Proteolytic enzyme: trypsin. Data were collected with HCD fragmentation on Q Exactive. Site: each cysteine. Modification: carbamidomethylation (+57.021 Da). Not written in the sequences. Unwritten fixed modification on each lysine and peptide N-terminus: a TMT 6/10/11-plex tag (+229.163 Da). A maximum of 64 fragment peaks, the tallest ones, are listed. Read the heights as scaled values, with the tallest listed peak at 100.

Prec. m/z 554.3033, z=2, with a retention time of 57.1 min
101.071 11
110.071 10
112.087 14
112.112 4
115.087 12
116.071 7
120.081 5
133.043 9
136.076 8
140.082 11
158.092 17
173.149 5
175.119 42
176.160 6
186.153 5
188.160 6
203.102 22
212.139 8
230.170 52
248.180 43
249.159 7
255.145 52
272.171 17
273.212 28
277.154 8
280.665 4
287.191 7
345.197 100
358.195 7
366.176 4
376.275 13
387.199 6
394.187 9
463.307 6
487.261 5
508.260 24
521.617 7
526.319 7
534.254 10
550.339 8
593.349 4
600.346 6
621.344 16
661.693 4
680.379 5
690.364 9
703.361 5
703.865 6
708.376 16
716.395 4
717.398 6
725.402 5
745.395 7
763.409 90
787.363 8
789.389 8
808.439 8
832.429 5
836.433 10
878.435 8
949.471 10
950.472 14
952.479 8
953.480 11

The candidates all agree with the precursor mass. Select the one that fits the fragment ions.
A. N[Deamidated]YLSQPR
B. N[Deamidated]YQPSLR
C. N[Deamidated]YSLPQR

Answer: A (N[Deamidated]YLSQPR). b and y ions matched in the spectrum: 10 for A, 5 for B and 6 for C.

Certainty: very high
Marked peaks: 175.12 [y1], 272.17 [y2], 487.26 [y4], 600.35 [y5], 763.41 [y6], 345.20 [b1], 508.26 [b2], 621.34 [b3], 708.38 [b4], 836.43 [b5], 158.09 [y1-NH3], 255.15 [y2-NH3], 745.40 [y6-H2O], 690.36 [b4-H2O], 593.35 [a3], 680.38 [a4], 808.44 [a5], 249.16 [int(YL-CO)], 277.15 [int(YL)], 101.07 [imm Q], 112.09 [imm R-NH3], 136.08 [imm Y], 230.17 [whole tag]